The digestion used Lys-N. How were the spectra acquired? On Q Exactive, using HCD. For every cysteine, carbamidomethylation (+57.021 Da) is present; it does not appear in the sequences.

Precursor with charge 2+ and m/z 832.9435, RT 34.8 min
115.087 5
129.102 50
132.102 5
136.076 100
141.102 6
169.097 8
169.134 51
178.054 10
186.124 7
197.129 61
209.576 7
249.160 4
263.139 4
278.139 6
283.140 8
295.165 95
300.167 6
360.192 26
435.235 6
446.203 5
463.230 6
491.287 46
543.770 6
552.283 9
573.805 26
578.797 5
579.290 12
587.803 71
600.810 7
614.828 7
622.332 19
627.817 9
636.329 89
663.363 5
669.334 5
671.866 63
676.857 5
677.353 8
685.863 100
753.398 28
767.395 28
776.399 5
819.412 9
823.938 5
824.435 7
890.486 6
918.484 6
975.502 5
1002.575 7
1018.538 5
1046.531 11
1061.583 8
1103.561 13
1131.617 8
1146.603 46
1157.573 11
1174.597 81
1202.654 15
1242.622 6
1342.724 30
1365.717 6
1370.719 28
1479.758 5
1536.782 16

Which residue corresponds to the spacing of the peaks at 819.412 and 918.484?
The two peaks differ by 99.072; this matches valine (V), residue mass 99.068.

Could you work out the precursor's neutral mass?
1663.872 Da; that is (m/z − 1.00728) times 2.

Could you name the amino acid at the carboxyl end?
It is leucine or isoleucine (L/I).

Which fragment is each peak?
132.102 -> y(1) | 295.165 -> y(2) | 491.287 -> y(4) | 1002.575 -> y(10) | 1131.617 -> y(11) | 1202.654 -> y(12) | 1365.717 -> y(13) | 1479.758 -> y(14) | 1536.782 -> y(15) | 186.124 -> b(2) | 300.167 -> b(3) | 463.230 -> b(4) | 819.412 -> b(7) | 918.484 -> b(8) | 975.502 -> b(9) | 1046.531 -> b(10) | 1103.561 -> b(11) | 552.283 -> b(11)++ | 1174.597 -> b(12) | 587.803 -> b(12)++ | 636.329 -> b(13)++ | 1370.719 -> b(14) | 685.863 -> b(14)++ | 767.395 -> b(15)++ | 169.097 -> b(2)-NH3 | 283.140 -> b(3)-NH3 | 446.203 -> b(4)-NH3 | 543.770 -> b(11)-NH3++ | 1157.573 -> b(12)-NH3 | 578.797 -> b(12)-H2O++ | 579.290 -> b(12)-NH3++ | 627.817 -> b(13)-NH3++ | 676.857 -> b(14)-H2O++ | 677.353 -> b(14)-NH3++ | 435.235 -> a(4) | 890.486 -> a(8) | 1018.538 -> a(10) | 1146.603 -> a(12) | 1342.724 -> a(14) | 823.938 -> precursor-H2O++ | 824.435 -> precursor-NH3++ | 169.134 -> internal-PV-CO | 197.129 -> internal-PV | 263.139 -> internal-VY | 360.192 -> internal-PVY | 136.076 -> immonium Y

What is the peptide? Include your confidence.
KGNYAERVGAGAPVYL
Posterior probability: 99%

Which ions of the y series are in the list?
y1, y2, y4, y10, y11, y12, y13, y14 and y15.

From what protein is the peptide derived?
Histone H2A (BOX15_Mlig008896g1, A0A267E4M0), residues 89 to 104 (other genes whose proteins hold it: 5).